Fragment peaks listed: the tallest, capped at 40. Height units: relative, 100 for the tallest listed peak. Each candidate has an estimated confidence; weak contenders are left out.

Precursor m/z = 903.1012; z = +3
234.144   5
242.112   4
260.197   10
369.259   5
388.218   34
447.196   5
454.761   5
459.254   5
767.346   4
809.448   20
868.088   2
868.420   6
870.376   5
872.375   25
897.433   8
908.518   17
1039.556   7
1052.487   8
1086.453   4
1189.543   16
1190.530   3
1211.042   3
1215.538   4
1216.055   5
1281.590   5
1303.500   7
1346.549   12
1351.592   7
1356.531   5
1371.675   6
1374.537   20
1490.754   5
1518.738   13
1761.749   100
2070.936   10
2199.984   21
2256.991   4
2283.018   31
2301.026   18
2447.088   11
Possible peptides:
  LVRPEVDVMC[Carbamidomethyl]TAFHDNE[Carbamidomethyl]ETFLK, 0.30
  LVRPEVDVMC[Carbamidomethyl]TAFHDNEE[Carbamidomethyl]TFLK, 0.20
  LVRPEVDVMC[Carbamidomethyl]TAFHD[Carbamidomethyl]NEETFLK, 0.20
Same sequence; the site is what is uncertain.
Observed mass: 2706.282 Da
Interpreted peaks for the leading candidate:
260.197,y2
369.259,b3
454.761,b8++
809.448,b7
897.433,p-NH3+++
908.518,b8
1039.556,b9
1052.487,y8
1189.543,y9
1215.538,b20-H2O++
1371.675,b12
1490.754,a13
1518.738,b13
2070.936,b17
2199.984,b18
2283.018,b19-H2O
2301.026,b19

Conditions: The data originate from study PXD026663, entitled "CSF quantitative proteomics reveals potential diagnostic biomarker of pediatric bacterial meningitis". Material from Homo sapiens was analysed. Conditions of this sample: material: cerebrospinal fluid. Proteins were cut into peptides with trypsin. Data were collected on Q Exactive. Peaks come from MaxQuant's processed lists, in which most multiply charged fragments are given as 1+.